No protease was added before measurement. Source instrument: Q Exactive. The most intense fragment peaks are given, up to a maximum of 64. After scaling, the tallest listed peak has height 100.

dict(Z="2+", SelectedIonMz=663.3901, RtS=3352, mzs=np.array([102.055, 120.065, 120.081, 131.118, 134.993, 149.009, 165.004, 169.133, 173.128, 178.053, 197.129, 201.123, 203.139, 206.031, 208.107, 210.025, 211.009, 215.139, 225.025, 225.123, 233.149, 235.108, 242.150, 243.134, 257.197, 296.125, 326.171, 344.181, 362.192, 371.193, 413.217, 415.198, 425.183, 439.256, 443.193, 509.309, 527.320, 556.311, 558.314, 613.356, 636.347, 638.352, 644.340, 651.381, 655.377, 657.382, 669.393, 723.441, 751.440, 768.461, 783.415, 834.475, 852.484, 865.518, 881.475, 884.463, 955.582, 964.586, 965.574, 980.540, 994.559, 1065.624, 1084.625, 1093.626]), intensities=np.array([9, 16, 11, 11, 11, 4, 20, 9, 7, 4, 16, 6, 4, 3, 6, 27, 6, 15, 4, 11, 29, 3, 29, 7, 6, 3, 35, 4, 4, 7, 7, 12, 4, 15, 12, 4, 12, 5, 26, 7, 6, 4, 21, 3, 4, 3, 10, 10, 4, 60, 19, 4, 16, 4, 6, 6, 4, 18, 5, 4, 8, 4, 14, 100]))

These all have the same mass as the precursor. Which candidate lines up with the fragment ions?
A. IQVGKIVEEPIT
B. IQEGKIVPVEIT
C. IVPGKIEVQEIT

The answer is B, IQEGKIVPVEIT.

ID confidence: 99%
Annotated peaks:
y1-H2O: 102.055
y1: 120.065
VP-CO internal: 169.133
VP internal: 197.129
y2-H2O: 215.139
b2-NH3: 225.123
y2: 233.149
b2: 242.150
EI internal: 243.134
PVE internal: 326.171
y3-H2O: 344.181
y3: 362.192
b3: 371.193
PVEI internal: 439.256
b5: 556.311
y5: 558.314
b6-H2O: 651.381
y6: 657.382
b6: 669.393
b7-NH3: 751.440
b7: 768.461
b8: 865.518
y9: 955.582
b9: 964.586
a10: 1065.624
y10: 1084.625
b10: 1093.626